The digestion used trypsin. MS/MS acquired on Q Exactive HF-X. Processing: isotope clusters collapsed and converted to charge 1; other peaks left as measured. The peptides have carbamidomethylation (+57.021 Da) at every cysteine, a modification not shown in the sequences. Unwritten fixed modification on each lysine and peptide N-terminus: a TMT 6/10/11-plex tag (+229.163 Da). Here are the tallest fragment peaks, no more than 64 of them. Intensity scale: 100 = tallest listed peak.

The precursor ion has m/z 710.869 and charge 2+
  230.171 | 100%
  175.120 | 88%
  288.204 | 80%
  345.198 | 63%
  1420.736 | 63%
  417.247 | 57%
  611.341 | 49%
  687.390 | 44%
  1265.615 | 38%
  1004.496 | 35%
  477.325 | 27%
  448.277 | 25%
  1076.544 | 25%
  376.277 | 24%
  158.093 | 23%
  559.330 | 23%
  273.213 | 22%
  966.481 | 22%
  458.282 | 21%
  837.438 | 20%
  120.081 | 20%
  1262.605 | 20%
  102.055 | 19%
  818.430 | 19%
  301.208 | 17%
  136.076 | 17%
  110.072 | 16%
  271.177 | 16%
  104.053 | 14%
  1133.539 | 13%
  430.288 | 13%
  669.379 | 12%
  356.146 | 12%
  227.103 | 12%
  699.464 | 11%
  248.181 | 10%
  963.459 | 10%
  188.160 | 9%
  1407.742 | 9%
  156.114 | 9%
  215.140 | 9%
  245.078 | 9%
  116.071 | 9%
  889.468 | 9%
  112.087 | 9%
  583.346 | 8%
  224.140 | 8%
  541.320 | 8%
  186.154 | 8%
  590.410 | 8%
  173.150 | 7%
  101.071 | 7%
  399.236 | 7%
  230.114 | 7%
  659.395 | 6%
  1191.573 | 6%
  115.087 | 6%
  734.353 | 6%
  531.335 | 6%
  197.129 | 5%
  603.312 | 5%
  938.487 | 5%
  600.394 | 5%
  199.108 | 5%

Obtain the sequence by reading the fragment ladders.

A precursor at m/z 710.869 with charge 2+ means a neutral mass of 1419.723 Da.

y series, reading in from the C-terminus, initial value water plus a proton (19.018):
y1 175.120: +156.102 = R
y2 288.204: +113.084 = L/I
y3 417.247: +129.043 = E
y? 603.312: +186.065 = a gap that fits W, or A + D, or E + G (order open)
y? 734.353: +131.041 = M
y? 963.459: +229.106 = a gap that fits Q + T (order open)
y? 1076.544: +113.085 = L/I
Subtract the last y ion from the whole peptide (MH+): 344.19 = D with the terminal +229.16

b series read N-terminus first; origin at a proton (1.007):
b1 345.198: +344.191 = D with the terminal +229.16
b2 458.282: +113.084 = L/I
b3 559.330: +101.048 = T
b4 687.390: +128.060 = Q
b5 818.430: +131.040 = M
b6 889.468: +71.038 = A
b7 1004.496: +115.028 = D
b8 1133.539: +129.043 = E
From the last b ion to the whole peptide (MH+, less water): 269.18 = a gap that fits L/I + R (order open)

Peptide matched to the spectrum: DLTQMADELR, computed mass 1419.723 Da. These steps cannot tell L from I.

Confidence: 99%
Peak annotations: cleaved tag (230.17), y1 (175.12), y2 (288.20), b1 (345.20), precursor (1420.74), y3 (417.25), b4 (687.39), b7 (1004.50), y9 (1076.54), y1-NH3 (158.09), b3 (559.33), b2 (458.28), E immonium (102.06), b5 (818.43), y2-NH3 (271.18), M immonium (104.05), b8 (1133.54), a2 (430.29), b4-H2O (669.38), y8 (963.46), int LT (215.14), int DE (245.08), b6 (889.47), R-NH3 immonium (112.09), b3-H2O (541.32), Q immonium (101.07), y3-H2O (399.24), int TQ (230.11), a4 (659.40), y6 (734.35), a3 (531.34), int LT-H2O (197.13), y5 (603.31)